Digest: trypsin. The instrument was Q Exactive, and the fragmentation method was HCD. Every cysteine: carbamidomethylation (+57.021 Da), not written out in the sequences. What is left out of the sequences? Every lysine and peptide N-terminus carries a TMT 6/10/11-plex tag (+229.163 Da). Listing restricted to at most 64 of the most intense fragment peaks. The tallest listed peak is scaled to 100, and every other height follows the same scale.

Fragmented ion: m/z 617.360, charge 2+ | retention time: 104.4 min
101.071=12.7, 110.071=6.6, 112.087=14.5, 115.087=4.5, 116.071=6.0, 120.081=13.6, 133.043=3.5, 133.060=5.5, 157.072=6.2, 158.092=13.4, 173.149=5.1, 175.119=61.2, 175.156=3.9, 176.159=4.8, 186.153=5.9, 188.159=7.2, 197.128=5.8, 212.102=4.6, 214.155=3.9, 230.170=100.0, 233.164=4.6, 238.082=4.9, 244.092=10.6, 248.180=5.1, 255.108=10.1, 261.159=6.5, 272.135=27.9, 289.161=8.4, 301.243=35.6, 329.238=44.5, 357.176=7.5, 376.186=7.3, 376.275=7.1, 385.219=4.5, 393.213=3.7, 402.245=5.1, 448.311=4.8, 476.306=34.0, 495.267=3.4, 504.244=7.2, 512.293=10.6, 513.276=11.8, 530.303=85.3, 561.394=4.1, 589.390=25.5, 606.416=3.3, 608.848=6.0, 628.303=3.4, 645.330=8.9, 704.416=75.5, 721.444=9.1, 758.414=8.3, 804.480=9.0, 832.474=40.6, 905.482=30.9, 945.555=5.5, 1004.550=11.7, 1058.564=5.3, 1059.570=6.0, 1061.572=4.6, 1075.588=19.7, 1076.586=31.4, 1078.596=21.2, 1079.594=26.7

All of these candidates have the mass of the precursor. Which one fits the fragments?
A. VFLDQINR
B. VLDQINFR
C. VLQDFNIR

A; VFLDQINR.

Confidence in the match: 0.99
Ion assignments: y1 at 175.119, y2 at 289.161, y3 at 402.245, y4 at 530.303, y5 at 645.330, y6 at 758.414, y7 at 905.482, b1 at 329.238, b2 at 476.306, b3 at 589.390, b4 at 704.416, b5 at 832.474, b6 at 945.555, y1-17 at 158.092, y2-17 at 272.135, y3-17 at 385.219, y4-18 at 512.293, y4-17 at 513.276, y5-17 at 628.303, a1 at 301.243, a2 at 448.311, a3 at 561.394, a5 at 804.480, prec-17^2+ at 608.848, internal FL-28 at 233.164, internal DQ at 244.092, internal FL at 261.159, internal LDQ at 357.176, internal FLD at 376.186, internal FLDQ at 504.244, imm(Q) at 101.071, imm(R-17) at 112.087, imm(F) at 120.081, cleaved tag at 230.170